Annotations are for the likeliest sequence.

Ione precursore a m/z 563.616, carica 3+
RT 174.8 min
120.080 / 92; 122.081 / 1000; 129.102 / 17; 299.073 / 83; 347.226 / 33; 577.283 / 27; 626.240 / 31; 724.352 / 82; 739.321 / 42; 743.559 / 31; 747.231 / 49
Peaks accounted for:
120.080  imm(F)
129.102  y1-H2O
347.226  y3
577.283  y5
626.240  b6
724.352  y6
739.321  b7
Sequence: DNGMHALIIFDDLSK
Probability correct: 90%
Mods: none; Formula: C74H117N19O24S; Calculated mass: 1687.8240 Da; Backbone bonds with an ion: 5 of 14; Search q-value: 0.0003; Measured neutral mass: 1687.826 Da; Order not shown by the fragments: D1-A6, L13-K15

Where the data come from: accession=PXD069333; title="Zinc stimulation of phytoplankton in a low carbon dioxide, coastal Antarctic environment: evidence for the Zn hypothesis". Experimental condition: organism: marine phytoplankton community (marine metagenome); material: seawater particulate biomass on GFF filter; setting: coastal Antarctic surface ocean, shipboard incubation. Cleavage enzyme: trypsin. These spectra were measured on Orbitrap Fusion.